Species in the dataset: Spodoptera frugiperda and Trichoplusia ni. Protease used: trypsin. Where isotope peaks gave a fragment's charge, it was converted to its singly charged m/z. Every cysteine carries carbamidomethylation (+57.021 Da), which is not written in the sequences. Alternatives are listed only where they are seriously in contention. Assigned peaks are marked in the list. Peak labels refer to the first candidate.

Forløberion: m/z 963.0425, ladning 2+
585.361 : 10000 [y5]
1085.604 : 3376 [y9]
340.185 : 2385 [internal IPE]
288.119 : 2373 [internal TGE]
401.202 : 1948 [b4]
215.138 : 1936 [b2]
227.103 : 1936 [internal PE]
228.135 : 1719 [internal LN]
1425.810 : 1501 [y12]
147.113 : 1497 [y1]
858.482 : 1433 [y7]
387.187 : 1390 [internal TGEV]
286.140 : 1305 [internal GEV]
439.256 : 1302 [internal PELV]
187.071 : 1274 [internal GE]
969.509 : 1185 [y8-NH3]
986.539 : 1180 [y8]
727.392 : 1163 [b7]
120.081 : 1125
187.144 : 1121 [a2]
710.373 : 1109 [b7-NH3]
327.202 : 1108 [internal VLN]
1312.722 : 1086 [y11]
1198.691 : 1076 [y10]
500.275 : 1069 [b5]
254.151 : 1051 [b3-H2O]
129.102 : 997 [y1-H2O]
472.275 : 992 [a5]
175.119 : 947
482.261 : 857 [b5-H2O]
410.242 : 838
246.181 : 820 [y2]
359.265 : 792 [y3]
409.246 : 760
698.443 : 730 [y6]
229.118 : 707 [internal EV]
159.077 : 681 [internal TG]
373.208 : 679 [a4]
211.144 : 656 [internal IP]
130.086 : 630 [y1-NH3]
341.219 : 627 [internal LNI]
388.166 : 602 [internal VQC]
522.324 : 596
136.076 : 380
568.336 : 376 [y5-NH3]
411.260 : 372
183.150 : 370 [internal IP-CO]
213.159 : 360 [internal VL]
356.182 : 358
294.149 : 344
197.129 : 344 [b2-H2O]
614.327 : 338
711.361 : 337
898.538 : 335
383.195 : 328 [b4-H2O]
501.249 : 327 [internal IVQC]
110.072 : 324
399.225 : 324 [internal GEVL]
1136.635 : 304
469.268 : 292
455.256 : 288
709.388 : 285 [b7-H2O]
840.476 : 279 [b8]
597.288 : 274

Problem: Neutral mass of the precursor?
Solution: 1924.070 Da. Working: subtract the proton mass 1.00728 from the m/z, then multiply by 2.

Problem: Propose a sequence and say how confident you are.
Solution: LTGEVLNIVQCIPELVK
Confidence in the match: 99%

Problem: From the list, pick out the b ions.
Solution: b2, b4, b5, b7 and b8.

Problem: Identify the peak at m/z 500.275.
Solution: The peak at m/z 500.275 is the ion b5, which here means the first 5 residues (LTGEV), charge 1+.

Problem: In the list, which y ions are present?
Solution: y1, y2, y3, y5, y6, y7, y8, y9, y10, y11 and y12.